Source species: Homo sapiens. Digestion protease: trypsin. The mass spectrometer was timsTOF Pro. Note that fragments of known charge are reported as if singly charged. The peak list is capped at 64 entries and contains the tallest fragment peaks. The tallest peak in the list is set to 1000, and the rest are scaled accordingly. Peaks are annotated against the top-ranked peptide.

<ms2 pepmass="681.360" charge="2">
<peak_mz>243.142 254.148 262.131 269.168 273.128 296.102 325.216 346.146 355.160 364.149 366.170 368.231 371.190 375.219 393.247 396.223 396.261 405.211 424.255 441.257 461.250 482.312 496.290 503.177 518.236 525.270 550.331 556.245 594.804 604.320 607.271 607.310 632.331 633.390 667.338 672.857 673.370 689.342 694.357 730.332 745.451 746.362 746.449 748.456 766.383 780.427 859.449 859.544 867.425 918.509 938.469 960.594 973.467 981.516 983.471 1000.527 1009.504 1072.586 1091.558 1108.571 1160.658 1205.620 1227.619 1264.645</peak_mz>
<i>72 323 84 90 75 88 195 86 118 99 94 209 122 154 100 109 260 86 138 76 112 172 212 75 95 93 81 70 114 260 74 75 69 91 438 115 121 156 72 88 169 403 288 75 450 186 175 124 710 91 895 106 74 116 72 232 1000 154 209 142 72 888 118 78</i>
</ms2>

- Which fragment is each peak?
  375.219,y3 +LN(deam)K
766.383,y6 +YPM
867.425,y7 +T
938.469,y8 +A
1009.504,y9 +A
1108.571,y10 +V
1205.620,y11 +P
254.148,b3 +VGP
424.255,b5 +VA
1091.558,y10-NH3
594.804,y11-NH3++
396.261,a5
672.857,prec-NH3++

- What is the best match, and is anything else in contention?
  1. VGPVAATYPMLN(deam)K	95%

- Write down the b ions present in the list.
  b3 and b5.

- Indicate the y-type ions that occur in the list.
  y3, y6, y7, y8, y9, y10 and y11.